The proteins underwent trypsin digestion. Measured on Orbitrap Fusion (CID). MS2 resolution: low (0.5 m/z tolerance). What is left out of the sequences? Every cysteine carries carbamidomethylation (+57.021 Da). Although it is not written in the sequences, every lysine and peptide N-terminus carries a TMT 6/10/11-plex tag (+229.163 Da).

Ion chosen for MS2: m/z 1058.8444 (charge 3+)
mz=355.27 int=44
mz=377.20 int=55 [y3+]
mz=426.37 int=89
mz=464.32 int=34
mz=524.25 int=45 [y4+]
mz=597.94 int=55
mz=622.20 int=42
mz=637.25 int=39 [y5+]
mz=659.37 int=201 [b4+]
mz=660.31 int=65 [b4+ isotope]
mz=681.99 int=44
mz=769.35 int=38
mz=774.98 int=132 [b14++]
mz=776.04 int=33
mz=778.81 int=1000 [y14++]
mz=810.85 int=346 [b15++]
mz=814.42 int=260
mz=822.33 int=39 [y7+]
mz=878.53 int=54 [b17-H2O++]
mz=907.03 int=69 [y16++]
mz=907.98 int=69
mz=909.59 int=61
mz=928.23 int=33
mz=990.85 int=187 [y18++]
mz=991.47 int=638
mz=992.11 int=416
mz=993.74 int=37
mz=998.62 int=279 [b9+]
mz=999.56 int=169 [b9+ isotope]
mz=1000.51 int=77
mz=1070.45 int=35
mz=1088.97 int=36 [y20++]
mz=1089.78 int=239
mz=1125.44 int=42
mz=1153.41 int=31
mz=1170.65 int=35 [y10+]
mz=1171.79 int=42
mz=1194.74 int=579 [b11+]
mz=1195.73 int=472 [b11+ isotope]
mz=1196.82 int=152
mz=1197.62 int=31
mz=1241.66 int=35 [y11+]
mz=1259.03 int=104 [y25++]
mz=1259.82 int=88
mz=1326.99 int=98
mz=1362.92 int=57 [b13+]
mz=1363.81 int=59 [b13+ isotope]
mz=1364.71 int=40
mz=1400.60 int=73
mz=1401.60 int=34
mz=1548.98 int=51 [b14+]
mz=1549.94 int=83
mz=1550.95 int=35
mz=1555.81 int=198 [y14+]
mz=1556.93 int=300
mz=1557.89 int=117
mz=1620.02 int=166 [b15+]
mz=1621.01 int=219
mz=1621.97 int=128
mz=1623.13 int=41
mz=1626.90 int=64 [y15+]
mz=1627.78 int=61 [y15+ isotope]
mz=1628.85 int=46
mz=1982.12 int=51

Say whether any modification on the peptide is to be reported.
No modification to report.

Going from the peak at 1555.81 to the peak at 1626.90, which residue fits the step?
Gap of 71.09 observed, consistent with residue mass 71.04 for alanine (A).

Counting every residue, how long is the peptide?
It has 29 residues.

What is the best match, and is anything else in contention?
MVAQPGGGAPVPAWAPGCATCSGQLFSDR, 99%

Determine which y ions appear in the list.
y3, y4, y5, y7, y10, y11, y14, y15, y16, y18, y20 and y25.

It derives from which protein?
PAS domain S-box protein (PAPYR_6182, A0ABQ8UHE1), residues 1021 to 1049.

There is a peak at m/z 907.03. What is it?
Peak m/z 907.03 -> y16++: the last 16 residues (WAPGCATCSGQLFSDR), charge 2+.

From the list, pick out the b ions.
b4, b9, b11, b13, b14 and b15.